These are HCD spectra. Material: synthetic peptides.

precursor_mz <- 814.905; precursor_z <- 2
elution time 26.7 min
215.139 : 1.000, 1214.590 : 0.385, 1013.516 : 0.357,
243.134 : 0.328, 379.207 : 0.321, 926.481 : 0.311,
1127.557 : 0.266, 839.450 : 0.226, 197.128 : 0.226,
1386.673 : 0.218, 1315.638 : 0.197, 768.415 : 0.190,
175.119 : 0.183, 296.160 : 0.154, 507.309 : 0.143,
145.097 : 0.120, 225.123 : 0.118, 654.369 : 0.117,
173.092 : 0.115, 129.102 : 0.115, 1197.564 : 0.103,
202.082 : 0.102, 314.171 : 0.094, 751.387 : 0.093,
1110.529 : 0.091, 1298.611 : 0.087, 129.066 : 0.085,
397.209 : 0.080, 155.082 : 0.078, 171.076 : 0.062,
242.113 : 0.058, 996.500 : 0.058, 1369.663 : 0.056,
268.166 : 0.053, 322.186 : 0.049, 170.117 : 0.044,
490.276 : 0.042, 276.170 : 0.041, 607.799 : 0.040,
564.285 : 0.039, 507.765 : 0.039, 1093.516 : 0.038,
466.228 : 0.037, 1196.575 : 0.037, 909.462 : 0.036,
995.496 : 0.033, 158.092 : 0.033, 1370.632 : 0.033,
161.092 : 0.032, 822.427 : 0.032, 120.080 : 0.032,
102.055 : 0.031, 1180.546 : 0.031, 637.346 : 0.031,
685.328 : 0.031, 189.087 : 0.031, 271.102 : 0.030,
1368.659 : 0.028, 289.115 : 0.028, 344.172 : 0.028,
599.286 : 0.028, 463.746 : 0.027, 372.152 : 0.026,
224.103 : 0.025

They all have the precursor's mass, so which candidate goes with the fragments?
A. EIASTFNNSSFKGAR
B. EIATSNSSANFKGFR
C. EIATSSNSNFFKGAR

EIATSNSSANFKGFR, labeled B. Count the b and y ions that match: 7 for A, 17 for B and 12 for C.

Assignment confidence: 99%
Labelled peaks: 215.139 = a2 | 1214.590 = y11 | 1013.516 = y9 | 243.134 = b2 | 379.207 = y3 | 926.481 = y8 | 1127.557 = y10 | 839.450 = y7 | 1386.673 = y13 | 1315.638 = y12 | 768.415 = y6 | 175.119 = y1 | 296.160 = b3-H2O | 145.097 = AT-CO internal | 225.123 = b2-H2O | 654.369 = y5 | 173.092 = AT internal | 1197.564 = y11-NH3 | 202.082 = SN internal | 314.171 = b3 | 751.387 = y6-NH3 | 1110.529 = y10-NH3 | 1298.611 = y12-NH3 | 397.209 = b4-H2O | 155.082 = AT-H2O internal | 171.076 = TS-H2O internal | 322.186 = y2 | 490.276 = y4-NH3 | 276.170 = FK internal | 607.799 = y11++ | 564.285 = y10++ | 1196.575 = y11-H2O | 909.462 = y8-NH3 | 995.496 = y9-H2O | 158.092 = y1-NH3 | 161.092 = TS-CO internal | 822.427 = y7-NH3 | 120.080 = Imm-F | 102.055 = a1 | 637.346 = y5-NH3 | 189.087 = TS internal | 271.102 = SNS-H2O internal | 1368.659 = y13-H2O | 289.115 = SNS internal | 599.286 = y11-NH3++ | 463.746 = y8++